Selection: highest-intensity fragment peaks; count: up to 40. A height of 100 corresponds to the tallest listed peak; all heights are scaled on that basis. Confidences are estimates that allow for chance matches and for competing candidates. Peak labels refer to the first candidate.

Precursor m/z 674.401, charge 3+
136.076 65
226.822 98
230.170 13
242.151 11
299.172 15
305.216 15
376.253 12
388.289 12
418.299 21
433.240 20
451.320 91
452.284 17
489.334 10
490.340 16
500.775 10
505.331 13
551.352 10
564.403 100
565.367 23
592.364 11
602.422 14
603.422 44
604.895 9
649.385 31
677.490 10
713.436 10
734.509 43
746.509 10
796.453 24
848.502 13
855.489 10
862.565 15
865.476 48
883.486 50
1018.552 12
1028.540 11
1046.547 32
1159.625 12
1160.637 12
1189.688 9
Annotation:
451.32 y1 +K[+304.2071]
564.40 y2 +L
677.49 y3 +I
734.51 y4 +G
862.57 y5 +Q
418.30 b1 +[+304.2071]-L
505.33 b2 +S
592.36 b3 +S
649.39 b4 +G
796.45 b5 +F
883.49 b6 +S
1046.55 b7 +Y
1159.63 b8 +L
865.48 b6-18
1028.54 b7-18
855.49 a6
1018.55 a7
242.15 int(LQ)
299.17 int(LQG)
136.08 imm(Y)
305.22 intact tag
1160.64 b8 iso1
Match: [+304.2071]-LSSGFSYLQGILK[+304.2071] - 0.99
Formula: C82[13C]14H155N17[15N]4O25; Calculated monoisotopic mass: 2020.1854 Da; Explained intensity: 65%; Protein match: DUF58 domain-containing protein (Bd2796, Q6MJI1); Precursor neutral mass: 2020.181 Da; Order not fixed by the main ion series: none

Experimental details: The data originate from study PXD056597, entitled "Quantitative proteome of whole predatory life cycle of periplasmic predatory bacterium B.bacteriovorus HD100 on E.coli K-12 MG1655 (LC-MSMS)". Sample source (organism): Bdellovibrio bacteriovorus HD100. Enzyme used for proteolysis: trypsin. Note that the instrument was Orbitrap Fusion Lumos.